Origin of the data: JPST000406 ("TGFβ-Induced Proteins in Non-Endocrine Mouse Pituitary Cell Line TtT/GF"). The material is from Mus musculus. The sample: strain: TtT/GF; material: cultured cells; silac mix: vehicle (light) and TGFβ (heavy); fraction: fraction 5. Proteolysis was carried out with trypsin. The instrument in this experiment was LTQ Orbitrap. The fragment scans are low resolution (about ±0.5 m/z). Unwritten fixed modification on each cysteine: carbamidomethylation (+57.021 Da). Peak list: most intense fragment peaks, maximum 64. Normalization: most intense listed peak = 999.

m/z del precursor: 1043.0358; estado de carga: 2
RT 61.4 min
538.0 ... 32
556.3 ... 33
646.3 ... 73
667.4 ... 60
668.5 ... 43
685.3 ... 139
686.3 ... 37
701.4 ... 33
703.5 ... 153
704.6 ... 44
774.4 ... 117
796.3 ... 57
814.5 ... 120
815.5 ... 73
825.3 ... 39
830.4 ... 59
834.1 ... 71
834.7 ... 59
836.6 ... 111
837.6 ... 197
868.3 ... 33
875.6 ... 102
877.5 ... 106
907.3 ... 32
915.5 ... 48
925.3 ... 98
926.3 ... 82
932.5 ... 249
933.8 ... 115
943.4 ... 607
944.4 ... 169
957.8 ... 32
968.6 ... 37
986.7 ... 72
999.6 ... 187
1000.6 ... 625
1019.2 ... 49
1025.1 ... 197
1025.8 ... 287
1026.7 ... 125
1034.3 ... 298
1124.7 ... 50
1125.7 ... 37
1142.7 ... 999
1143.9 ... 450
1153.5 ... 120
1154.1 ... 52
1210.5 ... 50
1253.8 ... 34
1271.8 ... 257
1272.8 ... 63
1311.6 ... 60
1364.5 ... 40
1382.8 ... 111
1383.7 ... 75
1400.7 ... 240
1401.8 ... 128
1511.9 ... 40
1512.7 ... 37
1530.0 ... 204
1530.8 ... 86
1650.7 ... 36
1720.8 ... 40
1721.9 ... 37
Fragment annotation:
- b5, 556.3
- y6, 646.3
- b6-H2O, 667.4
- b6, 685.3
- b6 13C, 686.3
- y7, 703.5
- y7 13C, 704.6
- y8, 774.4
- b7-H2O, 796.3
- b7, 814.5
- b7 13C, 815.5
- y16^2, 834.1
- y9, 875.6
- y17^2, 877.5
- b8-H2O, 925.3
- y10, 932.5
- b8, 943.4
- b8 13C, 944.4
- y19^2, 986.7
- parent-H2O^2, 1034.3
- y12-H2O, 1124.7
- y12, 1142.7
- y12 13C, 1143.9
- b10, 1153.5
- b11, 1210.5
- y13-H2O, 1253.8
- y13, 1271.8
- y13 13C, 1272.8
- b12, 1311.6
- b13 or y14-H2O, 1382.8
- y14, 1400.7
- y14 13C, 1401.8
- y15-H2O, 1511.9
- y15, 1530.0
- y15 13C, 1530.8
- b17, 1720.8
- b17 13C, 1721.9
Peptide matches: {"ISMSHEEEPLGTAGPLALAR(+6.02)": "99%"}
Modifications: a heavy SILAC label on R20; Molecular formula: C83[13C]6H147N25O30S; Monoisotopic mass: 2084.0668 Da; Mass error: -4.7 ppm; Bonds covered: 13 of 19; Protein's organism: Mus musculus; Measured neutral mass: 2084.057 Da; Residues whose order the peaks leave open: S2-M3, P9-L10, P15-A17, L18-R20